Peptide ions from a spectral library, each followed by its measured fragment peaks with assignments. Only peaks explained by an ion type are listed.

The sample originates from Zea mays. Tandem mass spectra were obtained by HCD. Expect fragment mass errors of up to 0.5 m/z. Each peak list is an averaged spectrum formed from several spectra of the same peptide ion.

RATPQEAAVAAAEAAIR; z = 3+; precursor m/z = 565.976
341.3 31 y3-H2O
377.8 468 b7++
554.4 191 b5
555.4 44 b5 13C
559.4 308 y5
560.4 98 y5 13C
630.5 558 y6
631.4 147 y6 13C
683.4 455 b6
701.5 724 y7
702.5 209 y7 13C
754.5 331 b7
772.5 814 y8
773.5 247 y8 13C
825.5 999 b8
826.5 297 b8 13C
871.6 244 y9
896.5 91 a9
924.6 208 b9
942.6 126 y10
967.6 29 a10
Posterior probability: 0.99

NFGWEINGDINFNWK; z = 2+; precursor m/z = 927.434
147.2 418 y1
159.1 999 W immonium
234.1 555 a2
244.2 622 b2-H2O
262.2 867 b2
302.2 304 b3-NH3
319.2 566 b3
333.2 306 y2
447.3 366 y3
477.3 284 a4
594.4 400 y4
606.4 276 a5
634.4 329 b5
708.5 368 y5
993.6 366 y8
1107.6 523 y9
1108.6 401 y9 13C
1220.7 429 y10
Posterior probability: 0.99